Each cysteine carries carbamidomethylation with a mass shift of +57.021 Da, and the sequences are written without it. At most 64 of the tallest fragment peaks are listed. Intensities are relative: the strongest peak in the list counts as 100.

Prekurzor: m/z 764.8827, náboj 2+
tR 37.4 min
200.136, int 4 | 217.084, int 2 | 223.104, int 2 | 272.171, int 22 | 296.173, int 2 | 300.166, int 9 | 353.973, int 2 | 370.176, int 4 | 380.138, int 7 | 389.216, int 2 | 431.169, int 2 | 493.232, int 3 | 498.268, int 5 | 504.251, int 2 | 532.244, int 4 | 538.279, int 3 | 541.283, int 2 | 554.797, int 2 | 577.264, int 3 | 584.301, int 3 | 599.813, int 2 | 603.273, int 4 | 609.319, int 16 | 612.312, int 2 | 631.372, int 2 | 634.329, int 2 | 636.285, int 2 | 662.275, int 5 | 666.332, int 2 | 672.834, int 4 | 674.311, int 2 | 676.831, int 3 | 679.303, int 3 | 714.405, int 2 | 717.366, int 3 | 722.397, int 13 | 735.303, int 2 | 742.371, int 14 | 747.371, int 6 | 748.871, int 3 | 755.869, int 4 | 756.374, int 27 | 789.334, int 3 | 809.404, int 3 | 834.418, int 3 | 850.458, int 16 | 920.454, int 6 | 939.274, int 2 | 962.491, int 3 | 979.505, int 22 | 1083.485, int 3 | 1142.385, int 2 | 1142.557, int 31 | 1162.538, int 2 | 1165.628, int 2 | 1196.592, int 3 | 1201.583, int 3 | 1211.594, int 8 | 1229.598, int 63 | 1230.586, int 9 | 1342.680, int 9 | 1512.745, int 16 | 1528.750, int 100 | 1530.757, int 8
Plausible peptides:
1. WLSYEQLADLYK (secure, 99%)
Mods: none; Theoretical neutral mass: 1527.7609 Da; Error: -6.6 ppm; Taxon: Periconia digitata; Stretches of unproven order: D9-K12
Marked peaks: a2 at 272.17; b2 at 300.17; b4-H2O at 532.24; y4 at 538.28; y5 at 609.32; b5 at 679.30; y6 at 722.40; parent-H2O++ at 755.87; parent-NH3++ at 756.37; b6-H2O at 789.33; y7 at 850.46; b7 at 920.45; y8-NH3 at 962.49; y8 at 979.51; y9 at 1142.56; b10-H2O at 1201.58; y10-H2O at 1211.59; y10 at 1229.60; y11 at 1342.68; parent at 1528.75

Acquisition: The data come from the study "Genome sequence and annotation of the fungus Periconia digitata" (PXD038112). The sample was prepared from Periconia digitata. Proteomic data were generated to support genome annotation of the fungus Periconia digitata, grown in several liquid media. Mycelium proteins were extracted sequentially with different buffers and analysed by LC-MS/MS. Experimental condition: strain: Y3 (CNCM I-4278); material: mycelium. Protein digestion was performed with trypsin. These spectra were measured on timsTOF Pro.